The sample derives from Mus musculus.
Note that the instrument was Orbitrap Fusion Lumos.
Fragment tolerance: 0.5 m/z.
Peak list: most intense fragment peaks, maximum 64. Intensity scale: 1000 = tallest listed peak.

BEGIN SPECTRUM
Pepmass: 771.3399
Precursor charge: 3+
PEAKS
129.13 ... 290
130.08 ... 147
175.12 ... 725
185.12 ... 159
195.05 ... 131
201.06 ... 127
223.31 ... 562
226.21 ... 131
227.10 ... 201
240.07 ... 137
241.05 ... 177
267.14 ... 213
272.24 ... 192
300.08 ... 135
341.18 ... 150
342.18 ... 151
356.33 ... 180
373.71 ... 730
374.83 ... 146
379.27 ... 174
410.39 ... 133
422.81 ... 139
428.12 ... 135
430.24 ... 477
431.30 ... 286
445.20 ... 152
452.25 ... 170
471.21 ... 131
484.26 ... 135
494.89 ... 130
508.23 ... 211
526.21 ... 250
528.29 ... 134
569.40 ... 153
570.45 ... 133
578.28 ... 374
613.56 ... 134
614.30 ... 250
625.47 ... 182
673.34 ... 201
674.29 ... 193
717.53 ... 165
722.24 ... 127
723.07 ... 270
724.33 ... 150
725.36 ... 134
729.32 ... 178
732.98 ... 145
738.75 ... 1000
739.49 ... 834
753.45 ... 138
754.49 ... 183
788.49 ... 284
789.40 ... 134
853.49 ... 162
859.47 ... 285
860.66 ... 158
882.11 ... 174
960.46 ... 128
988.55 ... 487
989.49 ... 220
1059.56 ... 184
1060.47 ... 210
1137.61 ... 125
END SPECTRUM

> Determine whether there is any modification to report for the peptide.
Yes, it carries dehydration on the N-terminus and phosphorylation on S15.

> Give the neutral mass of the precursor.
Mass (neutral) 2310.998 Da, computed as (m/z − 1.00728) × 3.

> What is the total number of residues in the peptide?
23 residues long.

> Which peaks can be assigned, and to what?
175.12 y1; 445.20 y4; 223.31 y4 2+; 373.71 y7 2+; 452.25 b4; 788.49 b8; 859.47 b9; 430.24 b9 2+; 988.55 b10; 494.89 b10 2+; 1059.56 b11; 729.32 y7-NH3; 1060.47 b22-H2O 2+; 717.53 b15-H2O 2+ or b7; 738.75 prec-H3PO4 3+; 789.40 b8 isotope; 860.66 b9 isotope; 989.49 b10 isotope

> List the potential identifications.
1. (-18.01)-ESPRPPAAAEAPAGS(+79.97)DGEDGGRR (near certain, 99%)

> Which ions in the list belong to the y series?
y1, y4 and y7.